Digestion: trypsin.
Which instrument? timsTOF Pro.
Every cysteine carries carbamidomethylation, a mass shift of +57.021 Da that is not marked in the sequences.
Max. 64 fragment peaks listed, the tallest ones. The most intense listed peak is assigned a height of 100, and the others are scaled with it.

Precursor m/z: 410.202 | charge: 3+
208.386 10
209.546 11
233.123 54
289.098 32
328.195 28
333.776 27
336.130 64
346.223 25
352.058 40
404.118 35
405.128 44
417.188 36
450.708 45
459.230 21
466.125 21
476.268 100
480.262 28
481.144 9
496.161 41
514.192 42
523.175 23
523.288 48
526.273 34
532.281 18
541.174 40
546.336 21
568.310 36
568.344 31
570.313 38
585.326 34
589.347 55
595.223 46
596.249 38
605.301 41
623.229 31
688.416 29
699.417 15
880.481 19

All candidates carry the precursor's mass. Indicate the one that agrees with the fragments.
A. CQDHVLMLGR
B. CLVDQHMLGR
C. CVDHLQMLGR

Choice A (CQDHVLMLGR). Totals of matched b and y ions: 6 for A, 1 for B and 1 for C.

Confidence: high, 99%
Assignments: 476.268 is y4, 589.347 is y5, 541.174 is b4, 404.118 is b3, 526.273 is y9-17^2, 289.098 is b2, 623.229 is b5-17, 688.416 is y6, 328.195 is y3-17, 523.175 is b4-18, 459.230 is y4-17